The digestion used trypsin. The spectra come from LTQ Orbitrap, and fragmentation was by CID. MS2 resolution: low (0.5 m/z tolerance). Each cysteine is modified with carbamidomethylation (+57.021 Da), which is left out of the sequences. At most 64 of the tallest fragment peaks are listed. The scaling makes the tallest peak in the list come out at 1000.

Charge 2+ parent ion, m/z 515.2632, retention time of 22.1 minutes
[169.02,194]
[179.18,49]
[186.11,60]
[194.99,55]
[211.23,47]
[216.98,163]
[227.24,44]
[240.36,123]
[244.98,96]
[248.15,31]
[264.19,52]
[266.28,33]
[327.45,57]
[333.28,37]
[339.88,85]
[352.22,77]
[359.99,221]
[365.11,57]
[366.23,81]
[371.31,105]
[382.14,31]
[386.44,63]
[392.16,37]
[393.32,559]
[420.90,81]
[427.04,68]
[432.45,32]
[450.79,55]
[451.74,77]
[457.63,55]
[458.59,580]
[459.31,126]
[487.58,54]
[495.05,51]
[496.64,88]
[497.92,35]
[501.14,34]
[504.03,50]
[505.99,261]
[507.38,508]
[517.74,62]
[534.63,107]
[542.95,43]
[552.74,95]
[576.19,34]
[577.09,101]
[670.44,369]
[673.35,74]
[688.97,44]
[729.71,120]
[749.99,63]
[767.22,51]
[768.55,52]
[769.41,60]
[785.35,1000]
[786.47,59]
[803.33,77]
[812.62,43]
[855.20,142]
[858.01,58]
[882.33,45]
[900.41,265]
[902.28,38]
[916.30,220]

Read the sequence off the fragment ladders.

With a charge of 2+, the precursor at m/z 515.2632 amounts to 1028.512 Da as a neutral molecule.

y series (read from the C-terminus; start 19.018, water plus a proton):
y ion 507.38: +488.36 = residues left unassigned
y ion 670.44: +163.06 = Y
y ion 785.35: +114.91 = D
y ion 916.30: +130.95 = M
Mass difference, last y ion to MH+: 113.22 = L/I

b ions: N-terminus first, starting mass one proton (1.007):
b2 244.98: +243.97 = perhaps D + E, or F + P, or L/I + M, or M(+15.99) + P (order unknown)
b3 359.99: +115.01 = D
b ion 855.20: +495.21 = residues left unassigned
From: last b ion; to: whole peptide (MH+ - H2O); difference: 156.31 = R

The complement of y 507.38 lies 332.05 from b 855.20: residues left unassigned

Sequence with mass gaps: LMDY(332.05 Da)R. L is written for L/I.

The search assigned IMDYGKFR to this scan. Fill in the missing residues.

Gap 332.05 -> GKF (332.185)
Whole peptide: calculated 1028.511 Da, measured 1028.512.

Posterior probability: 98%
Assigned peaks:
y6: 785.35
y7 2+: 458.59
y6 2+: 393.32
y4: 507.38
y5: 670.44
b3: 359.99
y7: 916.30
a2: 216.98
b7: 855.20
b2: 244.98
y6 iso1: 786.47
y6-H2O: 767.22